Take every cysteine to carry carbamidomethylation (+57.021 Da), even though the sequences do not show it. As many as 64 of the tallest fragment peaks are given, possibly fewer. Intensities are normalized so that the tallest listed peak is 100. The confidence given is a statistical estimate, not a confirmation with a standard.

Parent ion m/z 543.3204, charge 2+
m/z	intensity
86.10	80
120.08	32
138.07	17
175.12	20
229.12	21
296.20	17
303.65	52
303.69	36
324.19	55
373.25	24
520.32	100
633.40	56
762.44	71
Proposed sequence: [Gln->pyro-Glu]-QLVELFVVR 99%
Modifications: cyclisation to pyroglutamate on the N-terminus | Chemical formula: C52H84N12O13 | Explained intensity: 82% | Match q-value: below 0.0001 | Order taken from the database: Q1-V3
Annotated peaks: [(86.10, "imm. L/I"), (120.08, "imm. F"), (175.12, "y1+"), (229.12, "int(VE)"), (296.20, "a3+"), (324.19, "b3+"), (373.25, "y3+"), (520.32, "y4+"), (633.40, "y5+"), (762.44, "y6+")]

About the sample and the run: Source species: Burkholderia sp. H5.7(2011). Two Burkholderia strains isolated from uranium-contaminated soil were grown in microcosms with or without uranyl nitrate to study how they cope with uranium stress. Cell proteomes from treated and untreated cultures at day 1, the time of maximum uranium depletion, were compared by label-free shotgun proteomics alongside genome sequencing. Sample details: strain: SRS-46; genome: SAMN08567954; material: cells; treatment: uranyl nitrate; dose: 1000 µM uranium; time: 1 day; medium: 4 M medium with 0.04% yeast extract. The digestion used trypsin. Note that the instrument was Q Exactive.